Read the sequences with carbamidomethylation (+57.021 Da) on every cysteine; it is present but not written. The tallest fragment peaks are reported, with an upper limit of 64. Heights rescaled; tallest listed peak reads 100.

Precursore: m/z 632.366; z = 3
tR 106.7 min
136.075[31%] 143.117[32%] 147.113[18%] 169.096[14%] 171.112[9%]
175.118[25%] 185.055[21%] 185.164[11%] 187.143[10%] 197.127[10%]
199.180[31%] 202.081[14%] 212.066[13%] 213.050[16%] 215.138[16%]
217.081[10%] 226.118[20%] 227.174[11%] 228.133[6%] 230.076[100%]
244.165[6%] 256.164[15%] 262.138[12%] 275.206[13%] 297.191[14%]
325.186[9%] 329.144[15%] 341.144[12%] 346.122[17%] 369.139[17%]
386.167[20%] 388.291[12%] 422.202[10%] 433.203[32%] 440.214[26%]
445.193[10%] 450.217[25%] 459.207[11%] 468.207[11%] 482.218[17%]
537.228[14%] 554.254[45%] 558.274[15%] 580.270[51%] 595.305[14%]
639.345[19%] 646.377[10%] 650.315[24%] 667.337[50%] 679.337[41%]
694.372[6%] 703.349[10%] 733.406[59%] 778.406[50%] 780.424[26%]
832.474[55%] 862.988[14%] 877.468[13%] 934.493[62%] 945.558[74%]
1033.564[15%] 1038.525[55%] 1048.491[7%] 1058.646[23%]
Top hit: AVPAGVDNLILVSEEIKK (99%)
Modified residues: none
Elemental formula: C85H147N21O27
Share of listed intensity explained: 31%
Backbone bonds with an ion: 9 of 17
Protein's organism: Mytilus edulis
Neutral mass: 1894.076 Da
Order taken from the database: A1-V2, P3-L9
Ion assignments: [(143.117, "a2"), (147.113, "y1"), (171.112, "b2"), (226.118, "internal PAG"), (228.133, "internal AGV"), (275.206, "y2"), (325.186, "internal VPAG"), (346.122, "internal SEE"), (388.291, "y3"), (440.214, "internal PAGVD"), (445.193, "internal VSEE"), (459.207, "internal SEEI"), (554.254, "internal PAGVDN"), (646.377, "y5"), (733.406, "y6"), (832.474, "y7"), (862.988, "y16^2"), (945.558, "y8"), (1058.646, "y9")]
Another precursor seems to contribute: DNVGVVVFGNDK (2+), giving b2 230.076, y2 262.138, b3 329.144, b4 386.167, y4 433.203, y5 580.270, y6 679.337, y7 778.406, y8 877.468, y9 934.493, y10 1033.564

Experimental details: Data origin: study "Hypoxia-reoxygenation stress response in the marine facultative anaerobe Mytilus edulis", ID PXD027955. Sample species: Mytilus edulis. Proteolytic enzyme: trypsin. Mass spectrometer used: Q Exactive.